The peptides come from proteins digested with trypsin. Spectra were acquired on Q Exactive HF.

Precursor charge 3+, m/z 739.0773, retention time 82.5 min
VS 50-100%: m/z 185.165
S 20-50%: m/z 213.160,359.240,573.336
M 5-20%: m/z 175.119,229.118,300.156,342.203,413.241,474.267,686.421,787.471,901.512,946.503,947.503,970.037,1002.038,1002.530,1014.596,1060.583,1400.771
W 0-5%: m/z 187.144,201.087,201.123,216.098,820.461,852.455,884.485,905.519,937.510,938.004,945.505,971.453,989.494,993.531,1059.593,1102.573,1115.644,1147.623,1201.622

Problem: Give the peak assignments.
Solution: 185.165 [a2+], 213.160 [b2+], 573.336 [y5+], 359.240 [y3+], 901.512 [y8+], 686.421 [y6+], 175.119 [y1+], 787.471 [y7+], 342.203 [b3+], 474.267 [y4+], 970.037 [y18-CH4SO++], 413.241 [b4+], 1002.038 [y18++], 1400.771 [y13+], 300.156 [VEA internal], 229.118 [VE internal], 1014.596 [y9+], 938.004 [y17++ isotope], 884.485 [y8-NH3+], 201.087 [EA internal], 201.123 [VE-CO internal], 905.519 [y17-CH4SO++], 852.455 [y15++], 993.531 [y18-NH3++], 937.510 [y17++], 1201.622 [b11+], 1115.644 [y10+], 216.098 [NT internal], 820.461 [y15-CH4SO++]

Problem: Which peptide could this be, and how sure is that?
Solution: {"LVEAVM[Oxidation]RPSTTLNTIVDALR": "almost certain"}

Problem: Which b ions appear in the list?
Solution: b2, b3, b4 and b11.

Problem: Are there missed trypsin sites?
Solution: None present.